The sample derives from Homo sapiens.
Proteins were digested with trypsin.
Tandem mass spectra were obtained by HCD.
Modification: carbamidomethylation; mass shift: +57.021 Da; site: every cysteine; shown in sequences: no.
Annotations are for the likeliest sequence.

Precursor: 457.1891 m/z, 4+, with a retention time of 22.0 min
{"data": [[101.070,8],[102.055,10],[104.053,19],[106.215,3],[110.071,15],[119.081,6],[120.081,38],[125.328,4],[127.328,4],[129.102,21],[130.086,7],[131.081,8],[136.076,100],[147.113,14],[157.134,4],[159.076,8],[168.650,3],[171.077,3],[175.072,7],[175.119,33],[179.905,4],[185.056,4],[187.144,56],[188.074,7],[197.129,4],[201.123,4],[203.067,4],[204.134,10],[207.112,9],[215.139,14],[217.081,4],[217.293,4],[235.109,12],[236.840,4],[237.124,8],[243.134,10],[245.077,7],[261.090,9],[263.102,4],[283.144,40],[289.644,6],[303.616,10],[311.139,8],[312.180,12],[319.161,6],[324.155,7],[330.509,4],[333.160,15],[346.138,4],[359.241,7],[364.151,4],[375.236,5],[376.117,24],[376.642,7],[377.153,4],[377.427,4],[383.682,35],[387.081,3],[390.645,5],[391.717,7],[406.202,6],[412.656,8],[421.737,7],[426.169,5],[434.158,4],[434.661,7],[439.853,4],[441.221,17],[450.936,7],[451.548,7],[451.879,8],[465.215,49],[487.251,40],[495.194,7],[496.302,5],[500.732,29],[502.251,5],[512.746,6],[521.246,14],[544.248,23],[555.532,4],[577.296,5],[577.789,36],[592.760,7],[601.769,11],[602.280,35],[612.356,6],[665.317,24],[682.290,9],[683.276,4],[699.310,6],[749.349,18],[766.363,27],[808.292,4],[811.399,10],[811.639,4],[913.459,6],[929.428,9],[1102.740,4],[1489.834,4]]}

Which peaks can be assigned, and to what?
* 175.12 = y1
* 312.18 = y2
* 441.22 = y3
* 289.64 = y4++
* 665.32 = y5
* 333.16 = y5++
* 766.36 = y6
* 383.68 = y6++
* 929.43 = y7
* 465.22 = y7++
* 500.73 = y8++
* 544.25 = y9++
* 601.77 = y10++
* 261.09 = b2
* 376.12 = b3
* 324.16 = y5-H2O++
* 592.76 = y10-H2O++
* 808.29 = b7-H2O
* 131.08 = internal-SA-CO
* 159.08 = internal-SA
* 175.07 = internal-DS-CO
* 185.06 = internal-DS-H2O
* 203.07 = internal-DS
* 207.11 = internal-AY-CO
* 217.08 = internal-TD
* 235.11 = internal-AY
* 245.08 = internal-ED
* 263.10 = internal-DF
* 346.14 = internal-DFT-H2O
* 364.15 = internal-DFT
* 102.06 = Imm-E
* 104.05 = Imm-M
* 110.07 = Imm-H
* 120.08 = Imm-F
* 136.08 = Imm-Y

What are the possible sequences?
* MEDFTDSAYTSHEHR (high, 99%)

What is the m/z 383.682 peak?
Ion y6++ is the peak at m/z 383.682: the last 6 residues (TSHEHR), charge 2+.

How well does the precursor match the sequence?
Theoretical m/z 457.1916; mass error -5.5 ppm.

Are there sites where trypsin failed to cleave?
No.

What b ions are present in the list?
b2 and b3.